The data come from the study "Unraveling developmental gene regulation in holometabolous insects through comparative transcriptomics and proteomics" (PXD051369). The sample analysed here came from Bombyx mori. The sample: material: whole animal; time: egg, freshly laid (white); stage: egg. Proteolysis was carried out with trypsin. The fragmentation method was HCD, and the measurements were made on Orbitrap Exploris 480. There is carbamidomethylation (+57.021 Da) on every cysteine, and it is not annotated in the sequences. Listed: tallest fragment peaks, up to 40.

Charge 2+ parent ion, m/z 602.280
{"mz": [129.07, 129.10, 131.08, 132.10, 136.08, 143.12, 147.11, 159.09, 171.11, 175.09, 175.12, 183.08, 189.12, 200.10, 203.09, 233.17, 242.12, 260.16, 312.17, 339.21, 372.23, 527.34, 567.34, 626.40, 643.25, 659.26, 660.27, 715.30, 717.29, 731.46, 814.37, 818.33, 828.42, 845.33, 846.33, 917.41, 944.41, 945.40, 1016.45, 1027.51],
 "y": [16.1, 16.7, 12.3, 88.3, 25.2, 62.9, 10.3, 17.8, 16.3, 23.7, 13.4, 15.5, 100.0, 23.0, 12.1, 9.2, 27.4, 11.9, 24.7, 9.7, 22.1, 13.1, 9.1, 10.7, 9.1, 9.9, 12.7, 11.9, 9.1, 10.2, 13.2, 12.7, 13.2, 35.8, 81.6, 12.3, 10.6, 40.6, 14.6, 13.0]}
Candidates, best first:
  MAFGHDGEVAGL (secure)
Modifications: none | Chemical formula: C52H78N14O17S | Theoretical neutral mass: 1202.5390 Da | Explained intensity: 33% | Measured neutral mass: 1202.545 Da | Order taken from the database: M1-A2, F3-D6, G7-E8
Explained peaks:
189.12  y2
132.10  y1
845.33  b8
175.09  a2
171.11  y2-H2O
203.09  b2
260.16  y3
659.26  b6